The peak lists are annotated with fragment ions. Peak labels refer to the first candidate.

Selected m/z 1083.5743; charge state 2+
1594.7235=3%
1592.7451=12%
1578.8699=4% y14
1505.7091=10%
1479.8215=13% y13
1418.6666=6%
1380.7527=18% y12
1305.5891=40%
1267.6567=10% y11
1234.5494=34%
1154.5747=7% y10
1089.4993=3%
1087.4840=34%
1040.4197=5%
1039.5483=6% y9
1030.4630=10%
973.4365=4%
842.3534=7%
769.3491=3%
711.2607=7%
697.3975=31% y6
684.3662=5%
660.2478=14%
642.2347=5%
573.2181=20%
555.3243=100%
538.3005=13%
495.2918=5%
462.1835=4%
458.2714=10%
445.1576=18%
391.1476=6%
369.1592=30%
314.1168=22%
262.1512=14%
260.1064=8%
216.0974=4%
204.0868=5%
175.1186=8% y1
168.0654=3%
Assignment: VGESSQVVIIDLNDPTNPIR
How sure: fairly confident
Modified residues: none
Molecular formula: C93H156N26O33
Calculated monoisotopic mass: 2165.1328 Da
Error: +0.6 ppm
Protein: Clathrin heavy chain (g.39395, A0A1B6FIJ1)

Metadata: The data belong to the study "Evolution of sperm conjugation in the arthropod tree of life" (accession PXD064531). Sample conditions: organism: Cuerna striata; material: spermatostyles (pooled from several males); extract: SDS-PAGE gel slice, in-gel tryptic digest; fraction: gel slice 2. Proteolysis: trypsin. What were the spectra measured on? Orbitrap Fusion Lumos.